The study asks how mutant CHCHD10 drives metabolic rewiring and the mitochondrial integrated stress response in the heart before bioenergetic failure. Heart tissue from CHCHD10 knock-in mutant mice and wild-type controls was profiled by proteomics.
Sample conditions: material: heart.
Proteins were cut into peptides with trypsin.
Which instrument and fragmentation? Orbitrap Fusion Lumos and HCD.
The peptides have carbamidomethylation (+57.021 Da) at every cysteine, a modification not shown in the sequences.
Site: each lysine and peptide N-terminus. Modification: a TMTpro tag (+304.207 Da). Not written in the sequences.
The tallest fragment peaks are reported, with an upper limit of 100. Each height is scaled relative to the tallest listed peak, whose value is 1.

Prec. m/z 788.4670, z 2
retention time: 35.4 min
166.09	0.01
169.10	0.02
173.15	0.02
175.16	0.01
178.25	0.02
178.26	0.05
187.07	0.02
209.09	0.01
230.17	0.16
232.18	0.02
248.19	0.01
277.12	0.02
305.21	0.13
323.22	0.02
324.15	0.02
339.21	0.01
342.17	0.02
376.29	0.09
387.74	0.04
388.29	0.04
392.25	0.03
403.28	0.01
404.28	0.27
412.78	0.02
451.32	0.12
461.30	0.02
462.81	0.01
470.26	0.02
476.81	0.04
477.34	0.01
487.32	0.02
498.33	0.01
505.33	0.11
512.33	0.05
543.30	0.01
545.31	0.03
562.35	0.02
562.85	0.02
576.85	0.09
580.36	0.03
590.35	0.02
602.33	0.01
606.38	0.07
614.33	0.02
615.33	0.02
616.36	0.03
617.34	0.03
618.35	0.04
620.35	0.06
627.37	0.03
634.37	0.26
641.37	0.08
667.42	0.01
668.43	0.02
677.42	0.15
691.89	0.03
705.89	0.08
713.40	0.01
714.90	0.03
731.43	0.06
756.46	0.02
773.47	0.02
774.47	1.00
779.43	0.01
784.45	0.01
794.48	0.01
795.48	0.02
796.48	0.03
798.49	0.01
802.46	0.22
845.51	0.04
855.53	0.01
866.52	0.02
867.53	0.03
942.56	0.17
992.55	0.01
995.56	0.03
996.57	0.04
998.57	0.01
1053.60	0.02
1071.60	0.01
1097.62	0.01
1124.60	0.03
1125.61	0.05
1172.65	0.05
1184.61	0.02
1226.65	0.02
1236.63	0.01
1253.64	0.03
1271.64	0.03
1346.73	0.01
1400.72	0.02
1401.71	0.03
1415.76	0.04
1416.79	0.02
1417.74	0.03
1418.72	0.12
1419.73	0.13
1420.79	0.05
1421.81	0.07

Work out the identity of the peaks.
- 451.32: y1 +K
- 580.36: y2 +E
- 677.42: y3 +P
- 774.47: y4 +P
- 387.74: y4^2+
- 845.51: y5 +A
- 942.56: y6 +P
- 1071.60: y7 +E
- 1172.65: y8 +T
- 404.28: b1 +V
- 505.33: b2 +T
- 634.37: b3 +E
- 731.43: b4 +P
- 802.46: b5 +A
- 996.57: b7 +PP
- 1125.61: b8 +E
- 562.35: y2-H2O
- 756.46: y4-H2O
- 1053.60: y7-H2O
- 487.32: b2-H2O
- 616.36: b3-H2O
- 376.29: a1
- 477.34: a2
- 606.38: a3
- 1097.62: a8
- 169.10: int PA
- 324.15: int PPE
- 305.21: tag ion

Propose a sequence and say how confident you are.
1) VTEPAPPEK [0.99]

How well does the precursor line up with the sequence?
Calculated m/z 788.4655 implies an error of +1.9 ppm.

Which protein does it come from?
Myosin-binding protein C, cardiac-type (Mybpc3, O70468), residues 94 to 102.

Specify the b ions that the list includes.
b1, b2, b3, b4, b5, b7 and b8.